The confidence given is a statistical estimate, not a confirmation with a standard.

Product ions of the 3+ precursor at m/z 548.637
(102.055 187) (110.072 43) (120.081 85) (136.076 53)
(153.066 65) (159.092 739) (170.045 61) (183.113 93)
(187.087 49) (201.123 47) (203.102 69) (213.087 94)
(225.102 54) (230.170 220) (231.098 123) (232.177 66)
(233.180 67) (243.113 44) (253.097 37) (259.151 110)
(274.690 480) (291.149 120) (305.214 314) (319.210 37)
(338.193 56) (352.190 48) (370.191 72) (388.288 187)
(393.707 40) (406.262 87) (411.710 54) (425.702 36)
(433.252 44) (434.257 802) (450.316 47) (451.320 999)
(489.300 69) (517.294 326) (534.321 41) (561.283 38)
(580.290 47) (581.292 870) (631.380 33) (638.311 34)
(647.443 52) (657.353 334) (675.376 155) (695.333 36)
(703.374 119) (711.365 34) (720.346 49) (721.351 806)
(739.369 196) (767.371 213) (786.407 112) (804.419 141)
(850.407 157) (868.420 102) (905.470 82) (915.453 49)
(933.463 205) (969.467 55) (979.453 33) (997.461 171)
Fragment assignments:
- Imm-E, 102.055
- Imm-W, 159.092
- TE-CO internal, 203.102
- TE-H2O internal, 213.087
- TE internal, 231.098
- y2 2+, 274.690
- intact tag, 305.214
- a1, 406.262
- b1, 434.257
- y1, 451.320
- b2-CH4SO, 517.294
- b2, 581.292
- y3, 647.443
- b3-CH4SO, 703.374
- b3, 767.371
- b4-CH4SO, 804.419
- b4-H2O, 850.407
- b4, 868.420
- b5-CH4SO, 933.463
- a5, 969.467
- b5-H2O, 979.453
- b5, 997.461
Peptide: [+304.2071]-EM[+15.9949]WTEVPK[+304.2071], firm, 99%
Modifications: a TMTpro tag on the N-terminus, oxidation on M2 and a TMTpro tag on K8
Bond coverage: 7 of 7
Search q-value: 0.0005
Species: Homo sapiens
Measured neutral mass: 1642.889 Da
Residues the ladder does not order: none

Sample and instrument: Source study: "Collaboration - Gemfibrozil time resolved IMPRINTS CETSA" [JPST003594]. The biological source of the sample is Homo sapiens. Experimental condition: strain: PC3; fraction: 8. The sample was digested using trypsin. These are HCD spectra acquired on Q Exactive.